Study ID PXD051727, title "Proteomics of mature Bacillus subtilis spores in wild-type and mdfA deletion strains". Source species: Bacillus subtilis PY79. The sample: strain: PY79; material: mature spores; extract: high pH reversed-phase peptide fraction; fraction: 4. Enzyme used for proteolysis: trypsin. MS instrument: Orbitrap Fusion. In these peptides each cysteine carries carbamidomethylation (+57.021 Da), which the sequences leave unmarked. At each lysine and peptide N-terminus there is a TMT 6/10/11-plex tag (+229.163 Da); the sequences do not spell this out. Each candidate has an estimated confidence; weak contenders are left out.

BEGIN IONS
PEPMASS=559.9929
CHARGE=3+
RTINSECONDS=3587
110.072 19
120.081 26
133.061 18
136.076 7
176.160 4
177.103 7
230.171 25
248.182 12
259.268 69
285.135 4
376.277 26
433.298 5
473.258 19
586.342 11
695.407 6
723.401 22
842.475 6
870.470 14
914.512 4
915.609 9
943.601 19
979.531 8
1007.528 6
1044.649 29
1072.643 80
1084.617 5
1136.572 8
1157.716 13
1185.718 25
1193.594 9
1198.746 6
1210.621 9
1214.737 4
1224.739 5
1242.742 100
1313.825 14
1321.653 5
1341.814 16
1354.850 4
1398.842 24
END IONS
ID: LKNEEIGVGFN, probability 98%
Modified residues: only the fixed ones; Precursor error: +3.9 ppm; Matched intensity: 56%; Bonds covered: 7 of 10; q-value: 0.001; Measured neutral mass: 1676.957 Da; Residues whose order the peaks leave open: L1-E4
Ions assigned: b7 = 1242.74 | b5 = 1072.64 | a5 = 1044.65 | imm. F = 120.08 | b6 = 1185.72 | whole tag = 230.17 | b9 = 1398.84 | b4 = 943.60 | y1 = 133.06 | b8 = 1341.81 | a8 = 1313.83 | a4 = 915.61 | b7-H2O = 1224.74